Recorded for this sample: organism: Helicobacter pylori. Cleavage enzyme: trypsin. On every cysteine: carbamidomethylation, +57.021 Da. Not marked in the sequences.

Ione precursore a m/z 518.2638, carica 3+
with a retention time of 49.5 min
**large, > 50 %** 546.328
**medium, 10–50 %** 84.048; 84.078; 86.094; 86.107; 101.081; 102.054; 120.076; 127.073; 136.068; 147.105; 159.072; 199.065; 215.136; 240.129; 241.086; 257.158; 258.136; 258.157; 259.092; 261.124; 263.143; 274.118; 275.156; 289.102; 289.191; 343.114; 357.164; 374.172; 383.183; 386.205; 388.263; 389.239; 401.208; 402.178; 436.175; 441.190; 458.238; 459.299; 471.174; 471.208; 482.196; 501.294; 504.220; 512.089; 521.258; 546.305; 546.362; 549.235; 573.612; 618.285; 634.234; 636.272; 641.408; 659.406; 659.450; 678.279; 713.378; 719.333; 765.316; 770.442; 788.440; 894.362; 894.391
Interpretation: ICGAFSEEISAIQK
Confidence: 65%
Other contenders: LCGAFSEEISAIQK, 35%
Fragment assignments (top candidate): 86.094 [Imm-L/I], 102.054 [Imm-E], 257.158 [y2-H2O], 274.118 [b2], 388.263 [y3], 402.178 [b4], 459.299 [y4], 546.328 [y5], 636.272 [b6], 641.408 [y6-H2O], 659.406 [y6], 765.316 [b7], 770.442 [y7-H2O], 788.440 [y7], 894.362 [b8]